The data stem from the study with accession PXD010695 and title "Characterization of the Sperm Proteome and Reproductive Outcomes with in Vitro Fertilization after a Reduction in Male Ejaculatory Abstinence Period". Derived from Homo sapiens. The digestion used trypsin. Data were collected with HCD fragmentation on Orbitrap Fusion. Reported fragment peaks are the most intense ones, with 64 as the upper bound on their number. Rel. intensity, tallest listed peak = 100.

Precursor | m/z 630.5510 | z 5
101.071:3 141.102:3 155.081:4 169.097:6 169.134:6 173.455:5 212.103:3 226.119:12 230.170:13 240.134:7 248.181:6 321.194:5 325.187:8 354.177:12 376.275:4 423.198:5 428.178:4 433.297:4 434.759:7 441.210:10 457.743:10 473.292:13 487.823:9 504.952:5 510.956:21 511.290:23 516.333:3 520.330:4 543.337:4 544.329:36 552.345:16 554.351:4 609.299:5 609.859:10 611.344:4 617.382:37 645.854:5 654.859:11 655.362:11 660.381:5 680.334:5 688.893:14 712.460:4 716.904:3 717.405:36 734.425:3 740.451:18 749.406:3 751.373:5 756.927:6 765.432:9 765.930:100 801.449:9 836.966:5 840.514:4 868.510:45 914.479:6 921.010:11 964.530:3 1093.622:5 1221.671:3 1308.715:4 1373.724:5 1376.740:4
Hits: {"DK[TMT6plex]APVQPQQSPAAAPGGTDEK[TMT6plex]PSGK[TMT6plex]": "99%"}
Calculated mass: 3147.7133 Da
Precursor mass error: +1.7 ppm
Species: Homo sapiens
Observed mass: 3147.719 Da
Order not shown by the fragments: D1-K2, P7-Q8, P11-A12
Identified fragments: y1 = 376.275 | y2 = 433.297 | y3 = 520.330 | y4 = 617.382 | y5++ = 487.823 | y6++ = 552.345 | y7++ = 609.859 | y8++ = 660.381 | y9++ = 688.893 | y10++ = 717.405 | y11++ = 765.930 | y11+++ = 510.956 | y12++ = 801.449 | y13++ = 836.966 | y15++ = 921.010 | y16++ = 964.530 | b2 = 473.292 | b3 = 544.329 | b4++ = 321.194 | b5 = 740.451 | b6 = 868.510 | b6++ = 434.759 | b8 = 1093.622 | b9 = 1221.671 | b9++ = 611.344 | b10 = 1308.715 | b10++ = 654.859 | y6-H2O++ = 543.337 | y11-H2O++ = 756.927 | b10-H2O++ = 645.854 | a3 = 516.333 | a5 = 712.460 | a6 = 840.514 | int. AP-CO = 141.102 | int. PG = 155.081 | int. AP = 169.097 | int. PGG = 212.103 | int. QP = 226.119 | int. PAA = 240.134 | int. PVQ = 325.187 | int. QPQ = 354.177 | int. PGGTD = 428.178 | int. PQQS = 441.210 | int. PQQSPA = 609.299 | imm(Q) = 101.071 | tag ion = 230.170 | y11+++ isotope = 511.290 | b10++ isotope = 655.362